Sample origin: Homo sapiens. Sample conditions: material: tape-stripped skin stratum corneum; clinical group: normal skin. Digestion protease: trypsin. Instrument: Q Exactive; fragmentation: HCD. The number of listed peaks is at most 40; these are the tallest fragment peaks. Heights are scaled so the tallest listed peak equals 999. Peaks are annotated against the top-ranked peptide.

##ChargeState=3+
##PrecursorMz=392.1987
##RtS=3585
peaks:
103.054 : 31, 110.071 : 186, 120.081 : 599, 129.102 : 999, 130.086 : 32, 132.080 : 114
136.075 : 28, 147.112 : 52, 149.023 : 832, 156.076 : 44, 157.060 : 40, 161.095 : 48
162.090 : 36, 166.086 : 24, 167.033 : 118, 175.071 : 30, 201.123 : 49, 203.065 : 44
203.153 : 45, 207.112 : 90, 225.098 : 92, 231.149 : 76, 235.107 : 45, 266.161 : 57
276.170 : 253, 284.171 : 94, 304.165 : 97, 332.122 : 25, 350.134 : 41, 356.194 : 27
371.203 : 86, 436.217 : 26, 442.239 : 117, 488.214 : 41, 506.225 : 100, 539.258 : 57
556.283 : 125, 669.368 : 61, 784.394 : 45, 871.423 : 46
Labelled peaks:
| m/z | ion |
|---|---|
| 110.07 | imm. H |
| 120.08 | imm. F |
| 129.10 | a(1) |
| 130.09 | y(1)-NH3 |
| 147.11 | y(1) |
| 175.07 | int(SD-CO) |
| 203.07 | int(SD) |
| 207.11 | int(FS-CO) |
| 225.10 | int(SH) |
| 235.11 | int(FS) |
| 266.16 | y(2)-H2O |
| 276.17 | a(2) |
| 284.17 | y(2) |
| 304.17 | b(2) |
| 332.12 | int(FSD-H2O) |
| 350.13 | int(FSD) |
| 371.20 | y(3) |
| 436.22 | y(8)++ |
| 442.24 | y(4) |
| 488.21 | b(4)-H2O |
| 506.23 | b(4) |
| 539.26 | y(5)-NH3 |
| 556.28 | y(5) |
| 669.37 | y(6) |
| 784.39 | y(7) |
| 871.42 | y(8) |
Best hit: [Carbamidomethyl]-VFSDINASHK (medium, 75%)
Measured neutral mass: 1173.574 Da